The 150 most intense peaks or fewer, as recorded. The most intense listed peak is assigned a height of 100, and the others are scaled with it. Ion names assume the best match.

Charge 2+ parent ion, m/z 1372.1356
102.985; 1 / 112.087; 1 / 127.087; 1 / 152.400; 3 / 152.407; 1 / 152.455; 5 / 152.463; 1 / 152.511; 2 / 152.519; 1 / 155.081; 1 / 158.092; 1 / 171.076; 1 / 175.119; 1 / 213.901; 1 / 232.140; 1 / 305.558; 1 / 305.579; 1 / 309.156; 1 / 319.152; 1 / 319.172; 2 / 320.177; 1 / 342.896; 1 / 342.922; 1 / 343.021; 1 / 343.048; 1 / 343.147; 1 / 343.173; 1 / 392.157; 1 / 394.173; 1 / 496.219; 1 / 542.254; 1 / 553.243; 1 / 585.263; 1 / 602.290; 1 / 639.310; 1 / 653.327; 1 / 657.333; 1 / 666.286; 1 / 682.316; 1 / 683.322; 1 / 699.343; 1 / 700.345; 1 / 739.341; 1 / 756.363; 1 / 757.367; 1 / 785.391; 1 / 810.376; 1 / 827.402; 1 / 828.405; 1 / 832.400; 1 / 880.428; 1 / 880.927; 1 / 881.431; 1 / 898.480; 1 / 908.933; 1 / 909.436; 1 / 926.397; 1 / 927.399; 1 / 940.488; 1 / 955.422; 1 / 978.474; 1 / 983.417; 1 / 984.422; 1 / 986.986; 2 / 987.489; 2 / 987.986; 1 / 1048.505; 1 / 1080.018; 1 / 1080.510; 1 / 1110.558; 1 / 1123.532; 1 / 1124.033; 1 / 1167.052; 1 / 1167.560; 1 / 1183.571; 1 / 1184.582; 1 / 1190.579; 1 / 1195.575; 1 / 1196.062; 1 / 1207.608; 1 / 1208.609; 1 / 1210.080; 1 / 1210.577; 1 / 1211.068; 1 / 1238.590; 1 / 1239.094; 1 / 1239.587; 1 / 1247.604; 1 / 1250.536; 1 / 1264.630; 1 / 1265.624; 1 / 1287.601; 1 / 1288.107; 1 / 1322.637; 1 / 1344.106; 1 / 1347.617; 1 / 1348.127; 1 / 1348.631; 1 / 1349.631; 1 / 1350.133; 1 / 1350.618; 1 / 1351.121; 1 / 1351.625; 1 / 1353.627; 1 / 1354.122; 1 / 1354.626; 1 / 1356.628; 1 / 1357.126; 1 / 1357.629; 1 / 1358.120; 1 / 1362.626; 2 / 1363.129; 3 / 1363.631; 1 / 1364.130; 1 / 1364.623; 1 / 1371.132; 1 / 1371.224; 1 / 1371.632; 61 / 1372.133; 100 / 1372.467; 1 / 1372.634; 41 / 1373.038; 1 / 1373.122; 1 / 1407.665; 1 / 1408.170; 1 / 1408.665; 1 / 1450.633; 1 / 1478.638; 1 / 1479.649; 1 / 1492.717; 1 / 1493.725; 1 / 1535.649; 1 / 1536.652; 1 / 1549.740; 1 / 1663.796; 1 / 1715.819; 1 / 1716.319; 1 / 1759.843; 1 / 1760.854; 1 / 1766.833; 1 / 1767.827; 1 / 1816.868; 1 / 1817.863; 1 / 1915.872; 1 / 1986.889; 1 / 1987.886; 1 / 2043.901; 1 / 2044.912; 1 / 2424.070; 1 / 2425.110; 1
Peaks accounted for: y_1 +R 175.119, y_2 +G 232.140, y_3 +S 319.172, y_6 +PGE 602.290, y_7 +P 699.343, y_8 +G 756.363, y_9 +A 827.402, y_10 +L 940.488, y_12 +P(ox)G 1110.558, y_13 +P 1207.608, y_14 +G 1264.630, y_16 +PM 1492.717, y_17 +G 1549.740, b_27 2425.110, y_6-17 585.263, y_7-17 682.316, y_8-17 739.341, y_9-17 810.376, y_13-17 1190.579, y_14-17 1247.604, b_6-18 496.219, b_10-17 926.397, b_11-17 983.417, a_2 158.092, internal-GPPG 309.156, internal-GPMG 343.147, internal-GER 343.173, internal-PMGPP(ox)G 553.243, imm R-17 112.087, y_3 13C 320.177, y_7-17 13C 683.322, y_7 13C 700.345, y_8 13C 757.367, y_9 13C 828.405, b_10-17 13C 927.399, b_11-17 13C 984.422, y_13 13C 1208.609, y_14 13C 1265.624, y_16 13C 1493.725
Peptide: QGPSGSSGERGPPGPMGPP(ox)GLAGPPGESGR
Confidence: 90%
Competing matches: none close
PTMs: oxidation on P19; Molecular formula: C113H179N37O41S; Precursor error: -7.8 ppm; Bond coverage: 13 of 29; Protein: Collagen alpha-1(I) chain (Col1a1, P11087); Neutral mass: 2742.257 Da

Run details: Source organism: Mus musculus. Sample conditions: treatment: pulsed SILAC heavy lysine diet. Proteins were cut into peptides with trypsin. The fragments were produced by HCD.